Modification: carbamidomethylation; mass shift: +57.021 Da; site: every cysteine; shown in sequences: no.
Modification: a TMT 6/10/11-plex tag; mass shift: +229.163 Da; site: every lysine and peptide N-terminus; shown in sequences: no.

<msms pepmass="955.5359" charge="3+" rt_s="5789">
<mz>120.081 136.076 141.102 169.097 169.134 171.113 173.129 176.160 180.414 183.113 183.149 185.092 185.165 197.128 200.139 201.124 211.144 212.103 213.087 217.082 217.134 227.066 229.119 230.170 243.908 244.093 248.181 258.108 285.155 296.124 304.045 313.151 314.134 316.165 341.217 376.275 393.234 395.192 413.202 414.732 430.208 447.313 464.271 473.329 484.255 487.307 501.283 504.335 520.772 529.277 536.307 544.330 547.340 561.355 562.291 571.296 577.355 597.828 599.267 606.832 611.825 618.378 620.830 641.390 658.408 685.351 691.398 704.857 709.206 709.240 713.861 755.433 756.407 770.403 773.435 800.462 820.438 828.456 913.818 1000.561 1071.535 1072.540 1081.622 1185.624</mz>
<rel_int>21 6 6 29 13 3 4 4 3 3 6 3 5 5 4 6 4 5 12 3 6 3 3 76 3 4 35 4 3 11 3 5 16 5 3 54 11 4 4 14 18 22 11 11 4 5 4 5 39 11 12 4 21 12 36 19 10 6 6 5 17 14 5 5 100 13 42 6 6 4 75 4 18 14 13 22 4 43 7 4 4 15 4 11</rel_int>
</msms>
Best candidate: YALNHPDTVEGLVLINIDPNAK
Confidence in the match: 99%
Mods: only the fixed ones
Mass error: +0.3 ppm
Explained intensity: 68%
Backbone bonds with an ion: 17 of 21
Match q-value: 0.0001
Neutral mass: 2863.586 Da
Stretches of unproven order: P6-D7, V13-I15, N16-I17
Fragment matches: [(136.076, "imm(Y)"), (171.113, "int GL"), (173.129, "int TV-CO"), (183.113, "int TV-H2O"), (185.092, "int PD-CO"), (201.124, "int TV"), (212.103, "int PN"), (213.087, "int PD"), (217.082, "int DT"), (229.119, "int VE"), (230.170, "intact tag"), (296.124, "int PDT-H2O"), (314.134, "int PDT"), (341.217, "int LIN"), (376.275, "y1"), (393.234, "b1"), (413.202, "int PDTV"), (414.732, "b5++"), (447.313, "y2"), (464.271, "b2"), (520.772, "b7++"), (544.330, "y3-NH3"), (561.355, "y3"), (562.291, "b8-H2O++"), (571.296, "b8++"), (577.355, "b3"), (599.267, "int PDTVEG"), (611.825, "b9-H2O++"), (620.830, "b9++"), (658.408, "y4"), (685.351, "b10++"), (691.398, "b4"), (704.857, "b11-H2O++"), (713.861, "b11++"), (756.407, "y5-NH3"), (770.403, "b12++"), (773.435, "y5"), (800.462, "a5"), (828.456, "b5"), (1000.561, "y7")]

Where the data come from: Sample source (organism): Mus musculus. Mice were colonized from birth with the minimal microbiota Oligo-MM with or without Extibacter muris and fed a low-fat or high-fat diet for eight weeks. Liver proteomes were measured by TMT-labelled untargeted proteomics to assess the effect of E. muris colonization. Sample details: material: liver. Enzymatic digestion was performed using trypsin. Analysis was carried out on Q Exactive HF.